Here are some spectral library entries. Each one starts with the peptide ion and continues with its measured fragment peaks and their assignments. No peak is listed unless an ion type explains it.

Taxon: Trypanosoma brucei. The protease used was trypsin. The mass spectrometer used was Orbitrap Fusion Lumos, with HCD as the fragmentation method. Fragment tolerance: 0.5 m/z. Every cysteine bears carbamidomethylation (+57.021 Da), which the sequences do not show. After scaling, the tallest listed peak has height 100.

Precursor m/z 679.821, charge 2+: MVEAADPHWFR
159.14 / 48 Imm-W
175.22 / 39 y(1)
203.21 / 60 a(2)
231.20 / 23 b(2)
360.24 / 14 b(3)
371.88 / 19 y(5)++
491.34 / 16 y(3)-NH3 or y(8)-H2O++
508.31 / 16 y(3)
670.66 / 13 parent-H2O++
742.46 / 100 y(5)
743.46 / 42 y(5) isotope
1128.59 / 17 y(9)
ID confidence: high

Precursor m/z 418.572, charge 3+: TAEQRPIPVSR
145.28 / 100 a(2)
173.18 / 36 b(2)
175.23 / 36 y(1)
229.85 / 14 y(4)++
284.26 / 15 b(3)-H2O
361.27 / 14 y(3)
441.34 / 16 y(4)-NH3
458.30 / 74 y(4)
459.31 / 25 y(4) isotope
476.79 / 52 y(8)++
541.39 / 68 y(9)++
576.86 / 58 y(10)++
668.45 / 61 y(6)
669.45 / 24 y(6) isotope
ID confidence: high